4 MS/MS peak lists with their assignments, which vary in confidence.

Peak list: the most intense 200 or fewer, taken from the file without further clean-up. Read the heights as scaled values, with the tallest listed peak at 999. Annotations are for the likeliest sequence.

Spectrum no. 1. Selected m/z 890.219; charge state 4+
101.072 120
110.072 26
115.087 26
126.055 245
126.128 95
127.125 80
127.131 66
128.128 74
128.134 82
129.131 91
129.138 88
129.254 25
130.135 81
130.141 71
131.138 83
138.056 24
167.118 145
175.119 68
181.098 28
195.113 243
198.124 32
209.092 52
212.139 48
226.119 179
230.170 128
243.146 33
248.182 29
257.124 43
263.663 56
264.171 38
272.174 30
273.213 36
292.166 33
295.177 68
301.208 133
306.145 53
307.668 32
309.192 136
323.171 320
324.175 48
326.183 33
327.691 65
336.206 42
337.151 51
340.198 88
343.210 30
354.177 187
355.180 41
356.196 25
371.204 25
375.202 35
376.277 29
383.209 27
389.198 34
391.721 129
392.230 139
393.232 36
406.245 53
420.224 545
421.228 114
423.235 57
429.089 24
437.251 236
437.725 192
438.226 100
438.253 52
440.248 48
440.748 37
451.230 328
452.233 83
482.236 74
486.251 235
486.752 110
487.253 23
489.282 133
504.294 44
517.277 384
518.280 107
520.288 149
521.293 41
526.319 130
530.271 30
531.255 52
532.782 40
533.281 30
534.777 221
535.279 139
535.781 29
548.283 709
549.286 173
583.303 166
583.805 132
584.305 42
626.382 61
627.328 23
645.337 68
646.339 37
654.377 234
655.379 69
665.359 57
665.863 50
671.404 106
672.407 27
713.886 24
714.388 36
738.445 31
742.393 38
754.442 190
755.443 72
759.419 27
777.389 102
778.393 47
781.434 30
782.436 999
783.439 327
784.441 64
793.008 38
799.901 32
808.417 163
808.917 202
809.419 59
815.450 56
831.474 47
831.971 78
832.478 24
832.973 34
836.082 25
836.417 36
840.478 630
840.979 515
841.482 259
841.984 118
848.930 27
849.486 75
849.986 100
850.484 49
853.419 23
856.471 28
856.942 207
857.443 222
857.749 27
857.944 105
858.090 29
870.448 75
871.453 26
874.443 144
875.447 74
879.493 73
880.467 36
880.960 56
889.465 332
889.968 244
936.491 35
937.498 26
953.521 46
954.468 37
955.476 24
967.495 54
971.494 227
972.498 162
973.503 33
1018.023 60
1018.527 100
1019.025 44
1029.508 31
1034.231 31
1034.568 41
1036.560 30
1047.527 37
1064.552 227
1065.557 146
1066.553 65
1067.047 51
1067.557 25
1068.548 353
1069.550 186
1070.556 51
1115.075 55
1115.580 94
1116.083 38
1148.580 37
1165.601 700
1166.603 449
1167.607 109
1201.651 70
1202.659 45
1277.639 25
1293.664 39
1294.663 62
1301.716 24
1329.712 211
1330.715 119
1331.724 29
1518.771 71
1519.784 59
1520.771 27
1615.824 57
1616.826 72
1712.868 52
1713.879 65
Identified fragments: y1 (175.119) | y3 (343.210) | y7 (777.389) | y7++ (389.198) | y8 (874.443) | y8++ (437.725) | y9 (971.494) | y9++ (486.251) | y10 (1068.548) | y10++ (534.777) | y11 (1165.601) | y11++ (583.303) | y12 (1293.664) | y14 (1518.771) | y15 (1615.824) | y15++ (808.417) | y16 (1712.868) | y16++ (856.942) | y19++ (1018.023) | y21++ (1115.075) | b1 (301.208) | b3 (526.319) | b4 (654.377) | b5 (782.436) | b6 (879.493) | b9 (1201.651) | b10 (1329.712) | y3-NH3 (326.183) | y9-NH3 (954.468) | y11-NH3 (1148.580) | y15-NH3++ (799.901) | a1 (273.213) | a4 (626.382) | a5 (754.442) | a10 (1301.716) | int PPP (292.166) | int QPP (323.171) | int PQQ (354.177) | int QPPP (420.224) | int QQPP (451.230) | int PQQQ (482.236) | int PPPPQ (517.277) | int PPPQQ (548.283) | int PPPQQP (645.337) | immonium Q (101.072) | whole tag (230.170) | tag reporter (126.128) | tag reporter (127.125) | tag reporter (127.131) | tag reporter (128.128) | tag reporter (128.134) | tag reporter (129.131) | tag reporter (129.138) | tag reporter (130.135) | tag reporter (130.141) | tag reporter (131.138) | int QPP iso1 (324.175) | int PQQ iso1 (355.180) | int QPPP iso1 (421.228) | y8++ iso1 (438.226) | int QQPP iso1 (452.233) | y9++ iso1 (486.752) | y9++ iso2 (487.253) | int PPPPQ iso1 (518.280) | y10++ iso1 (535.279) | y10++ iso2 (535.781) | int PPPQQ iso1 (549.286) | y11++ iso1 (583.805) | y11++ iso2 (584.305) | int PPPQQP iso1 (646.339) | b4 iso1 (655.379) | a5 iso1 (755.443) | y7 iso1 (778.393) | b5 iso1 (783.439) | b5 iso2 (784.441) | y15++ iso1 (808.917) | y15++ iso2 (809.419) | y16++ iso1 (857.443) | y16++ iso2 (857.944) | y8 iso1 (875.447) | y9-NH3 iso1 (955.476) | y9 iso1 (972.498) | y9 iso2 (973.503) | y19++ iso1 (1018.527) | y19++ iso2 (1019.025) | y10 iso1 (1069.550) | y10 iso2 (1070.556) | y21++ iso1 (1115.580) | y21++ iso2 (1116.083) | y11 iso1 (1166.603) | y11 iso2 (1167.607) | b9 iso1 (1202.659) | y12 iso1 (1294.663) | b10 iso1 (1330.715) | b10 iso2 (1331.724) | y14 iso1 (1519.784) | y15 iso1 (1616.826) | y16 iso1 (1713.879)
What it could be:
1. [TMT6plex]-APQQQPPPQQPPPPQPPPQQPPPPPSYSPAR [near certain]
Molecular formula: C160[13C]4H246N43[15N]O45; Taxon: Rattus norvegicus; Measured neutral mass: 3556.847 Da

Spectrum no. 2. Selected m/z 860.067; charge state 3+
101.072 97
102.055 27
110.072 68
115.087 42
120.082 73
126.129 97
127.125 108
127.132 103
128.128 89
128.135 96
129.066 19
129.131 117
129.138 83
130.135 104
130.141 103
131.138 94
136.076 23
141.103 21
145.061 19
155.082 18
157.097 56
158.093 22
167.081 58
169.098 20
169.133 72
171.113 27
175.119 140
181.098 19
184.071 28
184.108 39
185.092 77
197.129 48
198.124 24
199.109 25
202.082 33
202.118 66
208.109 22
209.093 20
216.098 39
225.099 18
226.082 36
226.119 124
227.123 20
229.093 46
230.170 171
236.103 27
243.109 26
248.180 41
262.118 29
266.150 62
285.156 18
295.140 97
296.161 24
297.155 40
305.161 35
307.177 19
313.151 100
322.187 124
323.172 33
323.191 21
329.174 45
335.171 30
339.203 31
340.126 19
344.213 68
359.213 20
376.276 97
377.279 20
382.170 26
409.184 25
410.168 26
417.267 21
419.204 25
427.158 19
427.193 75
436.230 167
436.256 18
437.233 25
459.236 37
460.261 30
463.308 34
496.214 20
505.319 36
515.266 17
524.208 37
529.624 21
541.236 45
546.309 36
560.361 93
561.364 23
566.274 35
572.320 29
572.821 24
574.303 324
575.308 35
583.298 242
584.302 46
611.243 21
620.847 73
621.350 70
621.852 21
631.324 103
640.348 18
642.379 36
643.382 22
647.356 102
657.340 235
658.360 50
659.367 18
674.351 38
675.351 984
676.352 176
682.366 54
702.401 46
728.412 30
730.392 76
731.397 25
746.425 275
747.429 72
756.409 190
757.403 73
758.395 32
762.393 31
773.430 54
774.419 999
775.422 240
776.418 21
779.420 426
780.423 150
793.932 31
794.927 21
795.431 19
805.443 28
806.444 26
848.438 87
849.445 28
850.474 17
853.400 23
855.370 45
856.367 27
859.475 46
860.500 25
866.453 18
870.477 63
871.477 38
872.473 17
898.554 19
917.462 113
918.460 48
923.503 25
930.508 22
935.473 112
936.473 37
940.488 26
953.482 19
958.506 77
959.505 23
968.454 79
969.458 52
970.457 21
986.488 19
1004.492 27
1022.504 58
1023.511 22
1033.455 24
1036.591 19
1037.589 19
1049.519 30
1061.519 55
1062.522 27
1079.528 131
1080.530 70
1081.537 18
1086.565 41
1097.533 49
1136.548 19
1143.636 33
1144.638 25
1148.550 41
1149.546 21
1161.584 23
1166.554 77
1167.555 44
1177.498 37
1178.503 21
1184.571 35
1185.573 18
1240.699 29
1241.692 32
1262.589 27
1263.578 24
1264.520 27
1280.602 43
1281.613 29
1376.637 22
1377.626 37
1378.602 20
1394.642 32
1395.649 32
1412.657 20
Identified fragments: y1 (175.119) | y2 (322.187) | y3 (436.230) | y4 (583.298) | y5 (682.366) | y6 (779.420) | y8 (1033.455) | y10 (1177.498) | b1 (344.213) | b3 (574.303) | b4 (675.351) | b5 (774.419) | b7 (958.506) | b8 (1086.565) | y1-NH3 (158.093) | y2-NH3 (305.161) | y3-NH3 (419.204) | y4-NH3 (566.274) | y6-NH3 (762.393) | y7-H3PO4 (848.438) | y8-H3PO4 (935.473) | y9-H3PO4 (1022.504) | y10-H3PO4 (1079.528) | y11-H3PO4 (1166.554) | y12-H3PO4 (1280.602) | y13-H3PO4 (1394.642) | b4-H2O (657.340) | b5-H2O (756.409) | b7-H2O (940.488) | a2 (417.267) | a3 (546.309) | a4 (647.356) | a5 (746.425) | a7 (930.508) | int SG (145.061) | int PS-CO (157.097) | int PS-H2O (167.081) | int VP-CO (169.133) | int NS-H2O (184.071) | int PS (185.092) | int VP (197.129) | int NS (202.082) | int SQ (216.098) | int NN (229.093) | int QN (243.109) | int FN (262.118) | int PSQ-H2O (295.140) | int PSQ (313.151) | int FNF (409.184) | int PSQN (427.193) | int PSQNN (541.236) | immonium Q (101.072) | immonium E (102.055) | immonium F (120.082) | whole tag (230.170) | tag reporter (126.129) | tag reporter (127.125) | tag reporter (127.132) | tag reporter (128.128) | tag reporter (128.135) | tag reporter (129.131) | tag reporter (129.138) | tag reporter (130.135) | tag reporter (130.141) | tag reporter (131.138) | y2 iso1 (323.191) | y3 iso1 (437.233) | b3 iso1 (575.308) | y4 iso1 (584.302) | b4 iso1 (676.352) | a5 iso1 (747.429) | b5 iso1 (775.422) | y6 iso1 (780.423) | y7-H3PO4 iso1 (849.445) | y8-H3PO4 iso1 (936.473) | b7 iso1 (959.505) | y9-H3PO4 iso1 (1023.511) | y10-H3PO4 iso1 (1080.530) | y10-H3PO4 iso2 (1081.537) | y11-H3PO4 iso1 (1167.555) | y10 iso1 (1178.503) | y12-H3PO4 iso1 (1281.613) | y13-H3PO4 iso1 (1395.649)
What it could be:
1. [TMT6plex]-NTETVPSQNNSGSSS[Phospho]PVFNFR [very likely]
Molecular formula: C103[13C]4H166N30[15N]O41P; Taxon: Rattus norvegicus; Measured neutral mass: 2577.179 Da

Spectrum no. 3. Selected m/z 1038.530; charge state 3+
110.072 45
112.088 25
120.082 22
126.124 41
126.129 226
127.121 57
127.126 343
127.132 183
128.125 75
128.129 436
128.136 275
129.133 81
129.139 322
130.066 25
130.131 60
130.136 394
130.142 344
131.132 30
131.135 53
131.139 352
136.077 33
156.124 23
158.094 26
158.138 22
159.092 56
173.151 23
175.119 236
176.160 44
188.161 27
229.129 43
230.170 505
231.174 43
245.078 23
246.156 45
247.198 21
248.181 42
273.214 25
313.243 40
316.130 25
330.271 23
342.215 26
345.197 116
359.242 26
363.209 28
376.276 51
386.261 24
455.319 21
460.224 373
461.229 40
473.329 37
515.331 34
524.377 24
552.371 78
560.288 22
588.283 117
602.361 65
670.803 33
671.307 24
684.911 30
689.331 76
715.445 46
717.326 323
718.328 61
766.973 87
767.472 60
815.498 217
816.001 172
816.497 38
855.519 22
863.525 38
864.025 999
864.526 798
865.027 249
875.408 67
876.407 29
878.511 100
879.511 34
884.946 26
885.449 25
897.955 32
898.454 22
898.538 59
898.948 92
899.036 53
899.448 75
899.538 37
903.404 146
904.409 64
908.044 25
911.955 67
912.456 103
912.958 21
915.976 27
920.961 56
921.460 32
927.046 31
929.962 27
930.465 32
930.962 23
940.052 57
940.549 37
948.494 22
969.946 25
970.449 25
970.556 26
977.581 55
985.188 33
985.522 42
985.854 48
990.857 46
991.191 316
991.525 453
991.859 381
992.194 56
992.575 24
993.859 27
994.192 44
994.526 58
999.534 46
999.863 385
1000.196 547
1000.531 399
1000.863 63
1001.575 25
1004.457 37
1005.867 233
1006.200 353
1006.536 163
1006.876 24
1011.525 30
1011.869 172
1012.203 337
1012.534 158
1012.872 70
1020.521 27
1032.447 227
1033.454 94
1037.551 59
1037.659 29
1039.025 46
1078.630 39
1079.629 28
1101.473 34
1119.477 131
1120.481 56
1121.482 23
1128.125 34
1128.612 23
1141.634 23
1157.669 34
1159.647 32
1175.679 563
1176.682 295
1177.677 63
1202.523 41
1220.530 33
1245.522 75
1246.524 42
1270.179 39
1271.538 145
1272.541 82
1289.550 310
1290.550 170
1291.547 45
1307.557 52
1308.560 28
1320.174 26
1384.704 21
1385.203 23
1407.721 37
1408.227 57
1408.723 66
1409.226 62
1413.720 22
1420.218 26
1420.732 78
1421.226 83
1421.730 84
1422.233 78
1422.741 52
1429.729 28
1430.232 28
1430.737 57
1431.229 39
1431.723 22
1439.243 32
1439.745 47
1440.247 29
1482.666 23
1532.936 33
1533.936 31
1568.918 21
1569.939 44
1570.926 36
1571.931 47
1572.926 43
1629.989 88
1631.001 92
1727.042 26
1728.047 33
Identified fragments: y1 (175.119) | y2 (246.156) | y3 (359.242) | y5 (515.331) | y6 (602.361) | y7 (715.445) | y8 (878.511) | y9 (977.581) | y10 (1078.630) | y11 (1175.679) | y12 (1532.936) | y12++ (766.973) | y13 (1629.989) | y13++ (815.498) | y14 (1727.042) | y14++ (864.025) | y21+++ (885.449) | b1 (345.197) | b2 (460.224) | b3 (588.283) | b4 (717.326) | b5 (903.404) | b6 (1032.447) | b7 (1119.477) | b8 (1220.530) | b12++ (969.946) | y1-NH3 (158.094) | y2-NH3 (229.129) | y3-NH3 (342.215) | y11-H2O (1157.669) | y14-NH3++ (855.519) | y15-H3PO4++ (898.538) | y17-H3PO4++ (992.575) | b7-H2O (1101.473) | b8-H2O (1202.523) | b9-H3PO4 (1289.550) | b12-H3PO4++ (920.961) | a3 (560.288) | a4 (689.331) | a5 (875.408) | a6 (1004.457) | p-H3PO4+++ (1005.867) | int EW (316.130) | int PK[TMT6plex] (455.319) | int PPK[TMT6plex] (552.371) | immonium R-NH3 (112.088) | immonium Y (136.077) | immonium W (159.092) | whole tag (230.170) | tag reporter (126.124) | tag reporter (126.129) | tag reporter (127.121) | tag reporter (127.126) | tag reporter (127.132) | tag reporter (128.125) | tag reporter (128.129) | tag reporter (128.136) | tag reporter (129.133) | tag reporter (129.139) | tag reporter (130.131) | tag reporter (130.136) | tag reporter (130.142) | tag reporter (131.132) | tag reporter (131.135) | tag reporter (131.139) | whole tag iso1 (231.174) | b2 iso1 (461.229) | b4 iso1 (718.328) | y12++ iso1 (767.472) | y13++ iso1 (816.001) | y13++ iso2 (816.497) | y14++ iso1 (864.526) | y14++ iso2 (865.027) | a5 iso1 (876.407) | y8 iso1 (879.511) | y15-H3PO4++ iso1 (899.036) | y15-H3PO4++ iso2 (899.538) | b5 iso1 (904.409) | b12-H3PO4++ iso1 (921.460) | b12++ iso1 (970.449) | p-H3PO4+++ iso1 (1006.200) | p-H3PO4+++ iso2 (1006.536) | p-H3PO4+++ iso3 (1006.876) | b6 iso1 (1033.454) | y10 iso1 (1079.629) | b7 iso1 (1120.481) | b7 iso2 (1121.482) | y11 iso1 (1176.682) | y11 iso2 (1177.677) | b9-H3PO4 iso1 (1290.550) | b9-H3PO4 iso2 (1291.547) | y12 iso1 (1533.936) | y13 iso1 (1631.001) | y14 iso1 (1728.047)
What it could be:
1. [TMT6plex]-DDQEWESTS[Phospho]PPK[TMT6plex]PTVYISGVIAR [near certain]
Molecular formula: C130[13C]8H216N31[15N]2O46P; Taxon: Rattus norvegicus; Measured neutral mass: 3112.568 Da

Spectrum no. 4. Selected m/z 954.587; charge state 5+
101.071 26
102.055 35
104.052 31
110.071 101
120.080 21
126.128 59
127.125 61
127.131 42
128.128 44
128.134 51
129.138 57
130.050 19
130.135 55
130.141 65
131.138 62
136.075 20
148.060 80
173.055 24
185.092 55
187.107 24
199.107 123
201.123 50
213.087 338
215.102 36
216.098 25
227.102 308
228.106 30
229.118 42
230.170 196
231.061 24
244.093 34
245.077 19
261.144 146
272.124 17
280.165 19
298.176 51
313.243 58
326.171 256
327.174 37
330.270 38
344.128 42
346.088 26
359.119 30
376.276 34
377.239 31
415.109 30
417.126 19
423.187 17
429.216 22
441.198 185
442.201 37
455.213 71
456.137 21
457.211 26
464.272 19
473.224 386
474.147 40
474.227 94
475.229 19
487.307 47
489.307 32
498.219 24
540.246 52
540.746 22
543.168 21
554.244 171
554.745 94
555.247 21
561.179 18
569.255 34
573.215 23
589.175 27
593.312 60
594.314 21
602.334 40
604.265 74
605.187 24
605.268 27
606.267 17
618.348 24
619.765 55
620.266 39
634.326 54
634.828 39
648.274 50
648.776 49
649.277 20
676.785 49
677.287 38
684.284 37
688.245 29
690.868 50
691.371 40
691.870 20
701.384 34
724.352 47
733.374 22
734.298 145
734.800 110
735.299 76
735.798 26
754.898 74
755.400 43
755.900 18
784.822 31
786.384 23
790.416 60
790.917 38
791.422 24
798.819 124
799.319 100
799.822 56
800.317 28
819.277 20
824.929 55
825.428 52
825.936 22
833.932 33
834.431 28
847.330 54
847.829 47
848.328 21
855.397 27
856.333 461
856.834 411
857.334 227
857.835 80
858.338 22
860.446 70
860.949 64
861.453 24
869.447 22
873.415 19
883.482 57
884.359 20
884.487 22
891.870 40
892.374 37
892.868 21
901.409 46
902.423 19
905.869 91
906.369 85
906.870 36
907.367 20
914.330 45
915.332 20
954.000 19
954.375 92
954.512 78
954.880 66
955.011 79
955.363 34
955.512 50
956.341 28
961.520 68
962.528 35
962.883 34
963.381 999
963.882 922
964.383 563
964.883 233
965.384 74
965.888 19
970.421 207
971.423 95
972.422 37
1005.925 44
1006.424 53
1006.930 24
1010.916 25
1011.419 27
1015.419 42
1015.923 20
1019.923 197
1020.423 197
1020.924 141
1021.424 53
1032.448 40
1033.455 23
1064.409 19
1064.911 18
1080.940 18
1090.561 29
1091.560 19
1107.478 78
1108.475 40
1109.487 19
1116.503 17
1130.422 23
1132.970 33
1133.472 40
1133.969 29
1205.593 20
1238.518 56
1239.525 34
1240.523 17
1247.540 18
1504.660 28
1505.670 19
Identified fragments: y1 (148.060) | y2 (261.144) | y4 (473.224) | y5 (604.265) | y6 (961.520) | y7 (1090.561) | y8 (1205.593) | b1 (377.239) | b2 (464.272) | b3 (593.312) | b4 (724.352) | b5 (855.397) | b6 (970.421) | b7 (1107.478) | b7++ (554.244) | b8 (1238.518) | b8++ (619.765) | b9++ (648.274) | b10++ (676.785) | b11++ (734.298) | b12++ (798.819) | b13++ (856.333) | b14++ (905.869) | b15++ (963.381) | b16++ (1019.923) | b18++ (1132.970) | y1-H2O (130.050) | y4-H2O (455.213) | y11-H3PO4 (1504.660) | b13-H2O++ (847.330) | b16-H2O++ (1010.916) | int GD (173.055) | int PD-CO (185.092) | int DV-CO (187.107) | int PE-CO (199.107) | int DL-CO (201.123) | int PD (213.087) | int DV (215.102) | int SQ (216.098) | int PE (227.102) | int DL (229.118) | int DD (231.061) | int QD (244.093) | int DE (245.077) | int VDG (272.124) | int DLP (326.171) | int MPD (344.128) | int DDD (346.088) | int GGDE (359.119) | int GDED (417.126) | int PEVD (441.198) | int MPDL (457.211) | int EK[TMT6plex] (487.307) | int K[TMT6plex]M (489.307) | int PEVDG (498.219) | int PEVDGA (569.255) | int DEK[TMT6plex] (602.334) | int EK[TMT6plex]M (618.348) | int K[TMT6plex]MPD (701.384) | int DEK[TMT6plex]M (733.374) | immonium Q (101.071) | immonium E (102.055) | immonium M (104.052) | immonium H (110.071) | immonium F (120.080) | whole tag (230.170) | tag reporter (126.128) | tag reporter (127.125) | tag reporter (127.131) | tag reporter (128.128) | tag reporter (128.134) | tag reporter (129.138) | tag reporter (130.135) | tag reporter (130.141) | tag reporter (131.138) | int PE iso1 (228.106) | int DLP iso1 (327.174) | int PEVD iso1 (442.201) | y4 iso1 (474.227) | y4 iso2 (475.229) | b7++ iso1 (554.745) | b7++ iso2 (555.247) | b3 iso1 (594.314) | y5 iso1 (605.268) | y5 iso2 (606.267) | b8++ iso1 (620.266) | b9++ iso1 (648.776) | b9++ iso2 (649.277) | b10++ iso1 (677.287) | b11++ iso1 (734.800) | b11++ iso2 (735.299) | b11++ iso3 (735.798) | b12++ iso1 (799.319) | b12++ iso2 (799.822) | b12++ iso3 (800.317) | b13-H2O++ iso1 (847.829) | b13-H2O++ iso2 (848.328) | b13++ iso1 (856.834) | b13++ iso2 (857.334) | b13++ iso3 (857.835) | b14++ iso1 (906.369) | b14++ iso2 (906.870) | b14++ iso3 (907.367) | y6 iso1 (962.528) | b15++ iso1 (963.882) | b15++ iso2 (964.383) | b15++ iso3 (964.883) | b6 iso1 (971.423) | b6 iso2 (972.422) | b16-H2O++ iso1 (1011.419) | b16++ iso1 (1020.423) | b16++ iso2 (1020.924) | b16++ iso3 (1021.424) | y7 iso1 (1091.560) | b7 iso1 (1108.475) | b7 iso2 (1109.487) | b18++ iso1 (1133.472) | b18++ iso2 (1133.969) | b8 iso1 (1239.525) | b8 iso2 (1240.523) | y11-H3PO4 iso1 (1505.670)
What it could be:
1. [TMT6plex]-FSEMMDHMGGDEDVDLPEVDGADDDSQDS[Phospho]DDEK[TMT6plex]MPDLE [likely]
2. [TMT6plex]-FSEMMDHMGGDEDVDLPEVDGADDDS[Phospho]QDSDDEK[TMT6plex]MPDLE [long shot]
Measured neutral mass: 4767.899 Da

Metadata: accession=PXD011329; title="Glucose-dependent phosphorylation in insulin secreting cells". Taxonomy: Rattus norvegicus. The proteins had been digested by trypsin. Measurements were performed with LTQ Orbitrap Elite as the instrument.